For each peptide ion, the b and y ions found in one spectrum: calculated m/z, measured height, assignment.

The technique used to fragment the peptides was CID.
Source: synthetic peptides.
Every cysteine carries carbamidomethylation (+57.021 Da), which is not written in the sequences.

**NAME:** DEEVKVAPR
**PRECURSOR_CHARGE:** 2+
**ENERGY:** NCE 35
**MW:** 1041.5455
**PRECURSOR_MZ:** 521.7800
m/e | rel. int. (%) | assignment
:--- | :--- | :---
175.119 | 8 | y(1)
245.077 | 37 | b(2)
272.172 | 16 | y(2)
285.690 | 5 | y(5)^2+
335.224 | 18 | y(6)^2+
343.209 | 58 | y(3)
374.119 | 69 | b(3)
399.745 | 22 | y(7)^2+
442.277 | 99 | y(4)
464.267 | 82 | y(8)^2+
473.188 | 25 | b(4)
570.372 | 100 | y(5)
601.283 | 3 | b(5)
669.441 | 47 | y(6)
700.351 | 22 | b(6)
771.388 | 8 | b(7)
798.483 | 12 | y(7)
868.441 | 2 | b(8)

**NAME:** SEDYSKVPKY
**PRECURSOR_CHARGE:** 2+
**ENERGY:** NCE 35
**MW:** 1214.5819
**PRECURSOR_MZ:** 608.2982
m/e | rel. int. (%) | assignment
:--- | :--- | :---
182.081 | 1 | y(1)
217.082 | 14 | b(2)
310.176 | 8 | y(2)
332.109 | 25 | b(3)
407.229 | 65 | y(3)
442.747 | 6 | y(7)^2+
453.714 | 4 | b(8)^2+
495.172 | 8 | b(4)
500.261 | 46 | y(8)^2+
506.297 | 18 | y(4)
517.761 | 10 | b(9)^2+
564.782 | 5 | y(9)^2+
582.204 | 9 | b(5)
634.392 | 9 | y(5)
710.299 | 17 | b(6)
721.424 | 24 | y(6)
809.368 | 100 | b(7)
884.488 | 15 | y(7)
906.420 | 7 | b(8)
999.515 | 21 | y(8)
1034.515 | 3 | b(9)

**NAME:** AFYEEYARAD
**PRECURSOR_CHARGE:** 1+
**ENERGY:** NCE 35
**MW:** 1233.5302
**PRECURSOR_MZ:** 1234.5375
m/e | rel. int. (%) | assignment
:--- | :--- | :---
432.220 | 2 | y(4)
511.219 | 2 | b(4)
595.283 | 27 | y(5)
640.261 | 5 | b(5)
724.326 | 28 | y(6)
803.325 | 6 | b(6)
853.369 | 4 | y(7)
874.362 | 7 | b(7)
1016.432 | 8 | y(8)
1030.463 | 100 | b(8)
1101.500 | 71 | b(9)
1163.500 | 3 | y(9)